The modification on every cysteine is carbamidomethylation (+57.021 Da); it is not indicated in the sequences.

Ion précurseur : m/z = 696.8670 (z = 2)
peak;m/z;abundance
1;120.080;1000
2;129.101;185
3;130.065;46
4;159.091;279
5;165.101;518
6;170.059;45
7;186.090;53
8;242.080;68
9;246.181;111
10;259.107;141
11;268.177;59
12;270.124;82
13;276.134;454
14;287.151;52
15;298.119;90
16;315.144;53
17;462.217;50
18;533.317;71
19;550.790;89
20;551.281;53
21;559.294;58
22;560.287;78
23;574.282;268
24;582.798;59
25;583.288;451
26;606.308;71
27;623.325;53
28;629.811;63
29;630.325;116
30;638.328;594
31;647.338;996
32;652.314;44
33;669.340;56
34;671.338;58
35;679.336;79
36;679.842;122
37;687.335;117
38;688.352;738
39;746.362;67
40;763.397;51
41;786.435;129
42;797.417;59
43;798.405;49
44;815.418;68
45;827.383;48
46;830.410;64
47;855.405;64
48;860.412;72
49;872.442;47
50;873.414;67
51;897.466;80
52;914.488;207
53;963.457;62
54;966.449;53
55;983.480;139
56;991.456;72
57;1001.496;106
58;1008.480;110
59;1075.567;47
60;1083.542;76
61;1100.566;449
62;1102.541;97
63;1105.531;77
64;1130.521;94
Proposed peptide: FQWQRNMRKV
Match probability: 0.99
Modifications: none
Chemical formula: C62H97N21O14S
Monoisotopic mass: 1391.7245 Da
Mass error: -3.6 ppm
Intensity explained: 52%
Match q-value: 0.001
Protein: Lactotransferrin (LTF, P02788)
Location: 39-48
Species: Homo sapiens
Observed mass: 1391.719 Da
Ion assignments:
  246.181 y2
  533.317 y4
  623.325 y9(2+)
  276.134 b2
  462.217 b3
  746.362 b5
  860.412 b6
  991.456 b7
  574.282 b8(2+)
  638.328 b9(2+)
  786.435 y6-NH3
  914.488 y7-NH3
  1100.566 y8-NH3
  550.790 y8-NH3(2+)
  259.107 b2-NH3
  1130.521 b8-NH3
  629.811 b9-NH3(2+)
  963.457 a7
  688.352 precursor-NH3(2+)
  287.151 internal QW-CO
  315.144 internal QW
  120.080 imm(F)
  159.091 imm(W)

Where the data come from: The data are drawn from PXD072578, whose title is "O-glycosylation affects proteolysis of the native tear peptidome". Source species: Homo sapiens. Conditions of this sample: material: tear fluid; extract: endogenous peptides (10 kDa filtrate). No enzymatic digestion preceded the measurement of these peptides. For these measurements the instrument was Orbitrap Eclipse and fragmentation was done by HCD.